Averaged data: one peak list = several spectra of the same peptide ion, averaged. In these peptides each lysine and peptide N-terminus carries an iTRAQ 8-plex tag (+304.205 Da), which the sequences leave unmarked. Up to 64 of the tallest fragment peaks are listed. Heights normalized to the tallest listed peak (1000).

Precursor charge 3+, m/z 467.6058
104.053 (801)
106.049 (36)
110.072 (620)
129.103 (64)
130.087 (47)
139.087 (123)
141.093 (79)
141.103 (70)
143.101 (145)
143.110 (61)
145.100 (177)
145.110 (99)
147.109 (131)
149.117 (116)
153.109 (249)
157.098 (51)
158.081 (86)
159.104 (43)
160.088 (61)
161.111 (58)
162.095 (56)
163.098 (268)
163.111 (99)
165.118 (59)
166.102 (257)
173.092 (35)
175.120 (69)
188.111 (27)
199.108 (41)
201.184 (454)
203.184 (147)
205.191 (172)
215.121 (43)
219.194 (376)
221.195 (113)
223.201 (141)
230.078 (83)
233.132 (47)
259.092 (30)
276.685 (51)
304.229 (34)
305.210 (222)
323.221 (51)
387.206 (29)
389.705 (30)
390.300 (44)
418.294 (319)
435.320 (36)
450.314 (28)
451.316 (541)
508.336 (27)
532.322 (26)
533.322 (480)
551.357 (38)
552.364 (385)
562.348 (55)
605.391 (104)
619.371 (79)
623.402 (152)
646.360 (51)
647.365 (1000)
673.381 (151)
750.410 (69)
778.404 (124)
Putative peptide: LDNMATK (0.99)
Monoisotopic mass: 1399.7955 Da
Matched intensity: 48%
Backbone bonds with an ion: 6 of 6
From protein: Major outer membrane lipoprotein Lpp (lpp, P69776)
Protein positions: 69-75
Peak identities:
104.053 (801) (imm(M))
106.049 (36) (?)
110.072 (620) (?)
129.103 (64) (?)
130.087 (47) (?)
139.087 (123) (?)
141.093 (79) (?)
141.103 (70) (?)
143.101 (145) (?)
143.110 (61) (?)
145.100 (177) (internal-AT-CO)
145.110 (99) (?)
147.109 (131) (?)
149.117 (116) (?)
153.109 (249) (?)
157.098 (51) (?)
158.081 (86) (?)
159.104 (43) (?)
160.088 (61) (?)
161.111 (58) (?)
162.095 (56) (?)
163.098 (268) (?)
163.111 (99) (?)
165.118 (59) (?)
166.102 (257) (?)
173.092 (35) (internal-AT)
175.120 (69) (?)
188.111 (27) (?)
199.108 (41) (?)
201.184 (454) (?)
203.184 (147) (?)
205.191 (172) (?)
215.121 (43) (?)
219.194 (376) (?)
221.195 (113) (?)
223.201 (141) (?)
230.078 (83) (internal-DN)
233.132 (47) (?)
259.092 (30) (?)
276.685 (51) (y2^2)
304.229 (34) (?)
305.210 (222) (cleaved tag)
323.221 (51) (?)
387.206 (29) (?)
389.705 (30) (?)
390.300 (44) (a1)
418.294 (319) (b1)
435.320 (36) (?)
450.314 (28) (?)
451.316 (541) (y1)
508.336 (27) (?)
532.322 (26) (?)
533.322 (480) (b2)
551.357 (38) (?)
552.364 (385) (y2)
562.348 (55) (?)
605.391 (104) (y3-H2O)
619.371 (79) (a3)
623.402 (152) (y3)
646.360 (51) (?)
647.365 (1000) (b3)
673.381 (151) (?)
750.410 (69) (a4)
778.404 (124) (b4)

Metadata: Source organism: Escherichia coli. Fragmented by HCD.